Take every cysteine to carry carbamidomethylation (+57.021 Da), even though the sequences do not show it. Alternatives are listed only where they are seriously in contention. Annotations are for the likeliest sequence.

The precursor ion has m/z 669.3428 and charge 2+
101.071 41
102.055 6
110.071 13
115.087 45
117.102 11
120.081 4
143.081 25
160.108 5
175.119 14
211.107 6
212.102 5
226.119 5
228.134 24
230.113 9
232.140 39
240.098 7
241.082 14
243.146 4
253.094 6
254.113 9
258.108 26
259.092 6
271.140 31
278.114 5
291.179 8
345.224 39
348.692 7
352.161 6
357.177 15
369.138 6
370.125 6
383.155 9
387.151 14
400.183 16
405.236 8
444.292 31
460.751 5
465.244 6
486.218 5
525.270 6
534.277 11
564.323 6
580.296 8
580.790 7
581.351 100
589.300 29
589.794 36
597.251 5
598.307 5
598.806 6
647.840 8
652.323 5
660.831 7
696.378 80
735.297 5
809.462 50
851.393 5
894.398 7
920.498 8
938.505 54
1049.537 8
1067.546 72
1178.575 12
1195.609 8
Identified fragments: [(101.071, "Q immonium"), (102.055, "E immonium"), (110.071, "H immonium"), (115.087, "a1"), (143.081, "b1"), (175.119, "y1"), (230.113, "QE-CO internal"), (232.140, "y2"), (240.098, "QE-H2O internal"), (241.082, "EE-H2O internal"), (243.146, "a2"), (253.094, "DH internal"), (254.113, "b2-NH3"), (258.108, "QE internal"), (259.092, "EE internal"), (271.140, "b2"), (291.179, "y5++"), (345.224, "y3"), (348.692, "y6++"), (352.161, "DHV internal"), (369.138, "QEE-H2O internal"), (383.155, "b3-NH3"), (387.151, "QEE internal"), (400.183, "b3"), (405.236, "y7++"), (444.292, "y4"), (460.751, "y8-H2O++"), (465.244, "IDHV internal"), (525.270, "y9-H2O++"), (534.277, "y9++"), (564.323, "y5-NH3"), (581.351, "y5"), (589.300, "y10-H2O++"), (589.794, "y10-NH3++"), (598.307, "y10++"), (598.806, "y10++ 13C"), (660.831, "precursor-NH3++"), (696.378, "y6"), (809.462, "y7"), (894.398, "b7"), (920.498, "y8-H2O"), (938.505, "y8"), (1049.537, "y9-H2O"), (1067.546, "y9"), (1178.575, "y10-NH3"), (1195.609, "y10")]
Best match: (+43.01)-VQEEIDHVIGR (99%)
Chemical formula: C56H92N18O20
Precursor mass error: -1.9 ppm
Matched intensity: 88%
Backbone bonds with an ion: 10 of 10
Protein match: Cytochrome P450 2C8 (CYP2C8, P10632)
Neutral mass: 1336.671 Da

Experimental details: Sample from Homo sapiens. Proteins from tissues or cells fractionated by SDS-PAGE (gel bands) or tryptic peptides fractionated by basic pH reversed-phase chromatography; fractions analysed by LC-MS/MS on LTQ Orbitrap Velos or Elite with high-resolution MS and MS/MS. Sample conditions: clinical group: histologically normal; time: adult; material: liver; extract: basic reversed-phase peptide fractionation; method: basic reversed-phase fractionation, LTQ Orbitrap Velos; fraction: 21. Proteins were cut into peptides with trypsin. Precursors were fragmented using HCD.